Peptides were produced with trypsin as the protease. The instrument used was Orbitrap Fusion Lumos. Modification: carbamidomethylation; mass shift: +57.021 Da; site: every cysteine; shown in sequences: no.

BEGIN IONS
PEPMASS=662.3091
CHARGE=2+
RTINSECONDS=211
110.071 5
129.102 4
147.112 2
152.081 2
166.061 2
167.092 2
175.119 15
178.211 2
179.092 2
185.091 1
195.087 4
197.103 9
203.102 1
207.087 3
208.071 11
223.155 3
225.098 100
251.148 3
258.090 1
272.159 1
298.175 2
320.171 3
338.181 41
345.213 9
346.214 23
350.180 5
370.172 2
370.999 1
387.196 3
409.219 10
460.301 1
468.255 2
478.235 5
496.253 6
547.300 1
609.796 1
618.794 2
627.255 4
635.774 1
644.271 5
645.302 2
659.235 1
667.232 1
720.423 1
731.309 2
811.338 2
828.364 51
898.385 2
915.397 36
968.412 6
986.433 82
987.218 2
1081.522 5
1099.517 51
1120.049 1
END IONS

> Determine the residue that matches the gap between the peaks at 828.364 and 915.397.
Gap: 87.033 | Match: serine (S) | Residue mass: 87.032

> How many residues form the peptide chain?
12 residues long.

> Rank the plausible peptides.
SHIASPSPCPDR
Confidence: very high

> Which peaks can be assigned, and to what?
110.071 imm(H)
175.119 y1
185.091 internal SP
197.103 a2
207.087 b2-18
223.155 internal HI-28
225.098 b2
251.148 internal HI
258.090 internal PC
272.159 internal IAS
320.171 b3-18
338.181 b3
370.172 y3-17
387.196 y3
409.219 b4
468.255 a5
478.235 b5-18
496.253 b5
618.794 y11^2
627.255 y5-17
731.309 y6
811.338 y7-17
828.364 y7
915.397 y8
986.433 y9
1099.517 y10

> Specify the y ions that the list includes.
y1, y3, y6, y7, y8, y9, y10 and y11.